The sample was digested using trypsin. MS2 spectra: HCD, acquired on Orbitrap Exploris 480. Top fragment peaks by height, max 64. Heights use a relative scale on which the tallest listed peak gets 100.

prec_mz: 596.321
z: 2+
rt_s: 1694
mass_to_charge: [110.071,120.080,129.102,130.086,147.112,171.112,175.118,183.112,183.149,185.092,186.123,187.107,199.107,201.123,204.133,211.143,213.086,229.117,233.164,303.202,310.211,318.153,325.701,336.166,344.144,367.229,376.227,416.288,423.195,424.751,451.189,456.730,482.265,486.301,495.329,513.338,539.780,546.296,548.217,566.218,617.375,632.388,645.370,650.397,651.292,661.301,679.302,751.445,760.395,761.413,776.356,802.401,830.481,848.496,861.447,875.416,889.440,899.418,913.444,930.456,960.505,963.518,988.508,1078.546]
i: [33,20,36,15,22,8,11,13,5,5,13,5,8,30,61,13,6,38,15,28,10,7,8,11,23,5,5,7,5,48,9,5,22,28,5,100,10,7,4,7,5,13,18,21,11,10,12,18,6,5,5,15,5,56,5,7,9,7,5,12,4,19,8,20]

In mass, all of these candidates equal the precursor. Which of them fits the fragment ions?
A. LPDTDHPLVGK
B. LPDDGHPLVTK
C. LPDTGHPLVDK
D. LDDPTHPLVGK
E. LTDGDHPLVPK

LDDPTHPLVGK, listed as D.

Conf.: secure
Explained peaks:
y1	147.11
y2	204.13
y3	303.20
y4	416.29
y5	513.34
y6	650.40
y6++	325.70
y7	751.45
y7++	376.23
y8	848.50
y8++	424.75
y9	963.52
y9++	482.27
y10	1078.55
y10++	539.78
b2	229.12
b3	344.14
b6	679.30
b7	776.36
b8	889.44
b9	988.51
y1-H2O	129.10
y1-NH3	130.09
y2-H2O	186.12
y2-NH3	187.11
y8-H2O	830.48
a2	201.12
a8	861.45
a9	960.51
internal PT-CO	171.11
internal PL-CO	183.15
internal DP-CO	185.09
internal PT	199.11
internal PL	211.14
internal DP	213.09
internal PLV	310.21
internal PTH-H2O	318.15
internal PTH	336.17
internal DPTH	451.19
internal PTHPLV	645.37
H immonium	110.07